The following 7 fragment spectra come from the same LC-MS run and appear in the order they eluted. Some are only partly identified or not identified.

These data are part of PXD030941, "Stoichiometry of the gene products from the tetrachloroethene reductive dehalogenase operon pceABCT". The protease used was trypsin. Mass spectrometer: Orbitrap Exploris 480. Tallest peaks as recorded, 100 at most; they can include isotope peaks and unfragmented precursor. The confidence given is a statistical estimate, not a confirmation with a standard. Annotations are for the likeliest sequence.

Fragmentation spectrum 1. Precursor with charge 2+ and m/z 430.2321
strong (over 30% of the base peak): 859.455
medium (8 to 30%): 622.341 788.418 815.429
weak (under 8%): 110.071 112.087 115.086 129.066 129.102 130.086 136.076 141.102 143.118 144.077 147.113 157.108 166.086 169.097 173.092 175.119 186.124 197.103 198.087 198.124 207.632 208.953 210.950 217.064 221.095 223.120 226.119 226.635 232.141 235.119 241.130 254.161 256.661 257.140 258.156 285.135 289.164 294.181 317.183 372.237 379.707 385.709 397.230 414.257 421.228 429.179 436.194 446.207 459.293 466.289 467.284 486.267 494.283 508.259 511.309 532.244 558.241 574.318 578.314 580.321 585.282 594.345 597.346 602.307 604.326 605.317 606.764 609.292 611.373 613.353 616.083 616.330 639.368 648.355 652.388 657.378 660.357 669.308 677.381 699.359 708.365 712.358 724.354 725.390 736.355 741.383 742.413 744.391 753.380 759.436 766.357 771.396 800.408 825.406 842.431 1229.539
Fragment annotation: 221.095 [y2], 446.207 [y4], 602.307 [y5], 379.707 [y6++], 258.156 [b2], 414.257 [b3], 511.309 [b4], 639.368 [b5], 385.709 [b6++], 585.282 [y5-NH3], 741.383 [y6-NH3], 241.130 [b2-NH3], 397.230 [b3-NH3], 494.283 [b4-NH3], 622.341 [b5-NH3], 753.380 [b6-NH3], 611.373 [a5], 421.228 [prec-H2O++], 859.455 [prec], 112.087 [Imm-R-NH3]
Best match: TRRPQMA
Assignment confidence: almost certain
Next best: none found

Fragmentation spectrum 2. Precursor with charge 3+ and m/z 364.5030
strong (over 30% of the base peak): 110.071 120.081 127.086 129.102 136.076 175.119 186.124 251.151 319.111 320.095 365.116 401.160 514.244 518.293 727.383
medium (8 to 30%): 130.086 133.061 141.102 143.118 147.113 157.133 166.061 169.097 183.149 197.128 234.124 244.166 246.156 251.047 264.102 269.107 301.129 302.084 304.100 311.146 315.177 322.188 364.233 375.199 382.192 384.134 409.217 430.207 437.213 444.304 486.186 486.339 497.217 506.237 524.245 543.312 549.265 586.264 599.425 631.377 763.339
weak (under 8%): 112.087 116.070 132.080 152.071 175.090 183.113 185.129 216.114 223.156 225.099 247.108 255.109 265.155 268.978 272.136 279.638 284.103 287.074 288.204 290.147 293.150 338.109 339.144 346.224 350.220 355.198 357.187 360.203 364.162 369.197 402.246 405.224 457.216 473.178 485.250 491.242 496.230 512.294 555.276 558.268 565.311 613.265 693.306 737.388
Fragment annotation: 175.119 [y1], 246.156 [y2], 375.199 [y3], 506.237 [y4], 301.129 [b2], 473.178 [b4], 586.264 [b5], 357.187 [y3-H2O], 558.268 [a5], 110.071 [Imm-H], 112.087 [Imm-R-NH3], 136.076 [Imm-Y]
Best match: YHDGLMEAR
Assignment confidence: highly likely
Next best: none found

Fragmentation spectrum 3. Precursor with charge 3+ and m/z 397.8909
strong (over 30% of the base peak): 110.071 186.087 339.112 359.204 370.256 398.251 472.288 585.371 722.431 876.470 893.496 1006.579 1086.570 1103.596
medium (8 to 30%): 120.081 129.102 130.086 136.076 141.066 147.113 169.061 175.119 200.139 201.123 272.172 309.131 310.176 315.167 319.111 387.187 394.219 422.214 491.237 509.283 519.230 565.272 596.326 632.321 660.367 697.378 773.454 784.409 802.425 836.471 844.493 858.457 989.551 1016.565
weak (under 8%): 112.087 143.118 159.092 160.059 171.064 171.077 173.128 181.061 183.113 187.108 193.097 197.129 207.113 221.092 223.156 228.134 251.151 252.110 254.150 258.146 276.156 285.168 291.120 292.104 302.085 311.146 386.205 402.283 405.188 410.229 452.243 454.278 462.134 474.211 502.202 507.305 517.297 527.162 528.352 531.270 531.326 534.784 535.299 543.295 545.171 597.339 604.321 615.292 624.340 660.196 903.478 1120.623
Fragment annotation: 175.119 [y1], 272.172 [y2], 359.204 [y3], 472.288 [y4], 585.371 [y5], 722.431 [y6], 836.471 [y7], 893.496 [y8], 1006.579 [y9], 1120.623 [y10], 186.087 [b2], 509.283 [b10++], 454.278 [y4-H2O], 228.134 [y4-NH3++], 410.229 [y7-NH3++], 876.470 [y8-NH3], 989.551 [y9-NH3], 1103.596 [y10-NH3], 169.061 [b2-NH3], 173.128 [int LS-CO], 183.113 [int LS-H2O], 201.123 [int LS], 223.156 [int HL-CO], 251.151 [int HL], 252.110 [int NH], 309.131 [int GNH], 422.214 [int LGNH], 110.071 [Imm-H], 112.087 [Imm-R-NH3]
Best match: ANLGNHLLSPR
Assignment confidence: almost certain
Next best: none found

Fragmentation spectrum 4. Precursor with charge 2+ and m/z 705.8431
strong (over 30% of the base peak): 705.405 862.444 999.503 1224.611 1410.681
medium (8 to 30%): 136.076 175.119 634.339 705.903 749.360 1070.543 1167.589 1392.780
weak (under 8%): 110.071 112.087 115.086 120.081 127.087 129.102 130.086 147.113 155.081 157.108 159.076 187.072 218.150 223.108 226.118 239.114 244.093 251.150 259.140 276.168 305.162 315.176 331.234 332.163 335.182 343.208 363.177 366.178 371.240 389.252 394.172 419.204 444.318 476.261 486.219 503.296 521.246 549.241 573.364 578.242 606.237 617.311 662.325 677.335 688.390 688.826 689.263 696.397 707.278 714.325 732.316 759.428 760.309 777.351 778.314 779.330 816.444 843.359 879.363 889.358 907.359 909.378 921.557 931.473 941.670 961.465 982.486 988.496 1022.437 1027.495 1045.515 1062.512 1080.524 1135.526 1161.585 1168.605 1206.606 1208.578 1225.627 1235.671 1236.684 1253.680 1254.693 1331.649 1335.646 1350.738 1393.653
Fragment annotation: 175.119 [y1], 276.168 [y2], 389.252 [y3], 503.296 [y4], 634.339 [y5], 749.360 [y6], 862.444 [y7], 999.503 [y8], 1070.543 [y9], 1167.589 [y10], 1224.611 [y11], 677.335 [y12++], 187.072 [b2], 244.093 [b3], 549.241 [b6], 662.325 [b7], 777.351 [b8], 1022.437 [b10], 1135.526 [b11], 157.108 [y1-H2O], 259.140 [y2-NH3], 371.240 [y3-H2O], 617.311 [y5-NH3], 366.178 [y6-H2O++], 982.486 [y8-NH3], 1206.606 [y11-H2O], 1335.646 [y12-H2O], 394.172 [b5-H2O], 159.076 [a2], 521.246 [a6], 1410.681 [prec], 127.087 [int GP-CO], 155.081 [int GP], 226.118 [int GPA], 251.150 [int HL], 363.177 [int GPAH], 110.071 [Imm-H], 112.087 [Imm-R-NH3]
Best match: GEGPAHLDMNITR
Assignment confidence: almost certain
Next best: none found

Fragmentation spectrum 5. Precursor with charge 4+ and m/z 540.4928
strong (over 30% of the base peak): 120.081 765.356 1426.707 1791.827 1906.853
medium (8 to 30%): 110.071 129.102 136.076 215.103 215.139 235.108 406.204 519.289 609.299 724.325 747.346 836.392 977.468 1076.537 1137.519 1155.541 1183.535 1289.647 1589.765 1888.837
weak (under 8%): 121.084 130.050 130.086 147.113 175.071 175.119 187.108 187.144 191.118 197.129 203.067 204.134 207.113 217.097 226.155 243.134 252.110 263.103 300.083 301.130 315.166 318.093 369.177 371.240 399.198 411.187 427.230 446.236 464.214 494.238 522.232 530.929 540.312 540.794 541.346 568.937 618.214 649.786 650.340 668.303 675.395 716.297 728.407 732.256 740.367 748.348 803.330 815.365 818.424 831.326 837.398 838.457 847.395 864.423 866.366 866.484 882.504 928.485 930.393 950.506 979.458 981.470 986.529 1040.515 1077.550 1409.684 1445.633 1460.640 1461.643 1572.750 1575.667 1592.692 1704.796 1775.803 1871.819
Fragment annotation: no ion series assigned
Best match: unidentified

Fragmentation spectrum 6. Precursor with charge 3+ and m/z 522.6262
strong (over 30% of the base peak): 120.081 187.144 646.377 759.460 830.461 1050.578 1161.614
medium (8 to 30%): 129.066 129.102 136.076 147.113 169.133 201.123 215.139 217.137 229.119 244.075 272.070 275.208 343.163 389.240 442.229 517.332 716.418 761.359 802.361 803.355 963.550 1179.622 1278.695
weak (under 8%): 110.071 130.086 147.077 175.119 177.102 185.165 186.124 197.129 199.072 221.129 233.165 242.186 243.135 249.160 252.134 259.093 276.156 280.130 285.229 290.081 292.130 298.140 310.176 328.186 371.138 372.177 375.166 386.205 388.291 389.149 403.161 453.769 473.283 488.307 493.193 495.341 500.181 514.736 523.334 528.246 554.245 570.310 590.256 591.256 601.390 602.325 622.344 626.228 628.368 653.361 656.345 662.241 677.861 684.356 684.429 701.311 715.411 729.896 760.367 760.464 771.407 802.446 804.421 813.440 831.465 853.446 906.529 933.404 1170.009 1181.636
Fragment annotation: 147.113 [y1], 275.208 [y2], 388.291 [y3], 517.332 [y4], 646.377 [y5], 759.460 [y6], 906.529 [y7], 453.769 [y7++], 201.123 [b2], 129.102 [y1-H2O], 130.086 [y1-NH3], 628.368 [y5-H2O], 298.140 [b3-NH3], 120.081 [Imm-F], 760.464 [y6 isotope]
Best match: TVNTKDFLEEIKK as its M+1 isotope
Assignment confidence: almost certain
Next best: none found

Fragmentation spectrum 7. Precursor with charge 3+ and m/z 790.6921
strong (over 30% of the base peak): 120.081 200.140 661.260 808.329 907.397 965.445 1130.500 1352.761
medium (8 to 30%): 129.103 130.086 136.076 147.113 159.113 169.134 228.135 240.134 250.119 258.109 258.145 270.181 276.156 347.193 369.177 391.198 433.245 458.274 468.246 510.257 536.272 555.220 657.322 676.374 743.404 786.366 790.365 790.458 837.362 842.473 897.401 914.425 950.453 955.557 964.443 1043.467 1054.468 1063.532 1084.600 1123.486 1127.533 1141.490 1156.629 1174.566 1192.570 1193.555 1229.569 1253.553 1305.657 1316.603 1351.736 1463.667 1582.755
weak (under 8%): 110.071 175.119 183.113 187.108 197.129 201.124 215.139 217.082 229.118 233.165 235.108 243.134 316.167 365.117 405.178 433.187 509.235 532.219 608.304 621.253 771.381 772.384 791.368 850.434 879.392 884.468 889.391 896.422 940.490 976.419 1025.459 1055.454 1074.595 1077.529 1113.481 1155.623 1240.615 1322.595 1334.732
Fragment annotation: 147.113 [y1], 276.156 [y2], 347.193 [y3], 510.257 [y4], 657.322 [y5], 786.366 [y6], 914.425 [y7], 1043.467 [y8], 1130.500 [y9], 1229.569 [y10], 1316.603 [y11], 1463.667 [y12], 532.219 [b5], 661.260 [b6], 808.329 [b7], 907.397 [b8], 1054.468 [b9], 1141.490 [b10], 129.103 [y1-H2O], 130.086 [y1-NH3], 258.145 [y2-H2O], 896.422 [y7-H2O], 897.401 [y7-NH3], 1025.459 [y8-H2O], 1113.481 [y9-NH3], 1055.454 [y18-NH3++], 889.391 [b8-H2O], 1123.486 [b10-H2O], 159.113 [int SV-CO], 187.108 [int SV], 217.082 [int SE], 235.108 [int FS], 258.109 [int EQ], 405.178 [int QEF], 433.245 [int VFSV], 120.081 [Imm-F], 136.076 [Imm-Y]
Best match: KDC(cam)GAEFVFSVSEQEFYAEK
Assignment confidence: almost certain
Next best: none found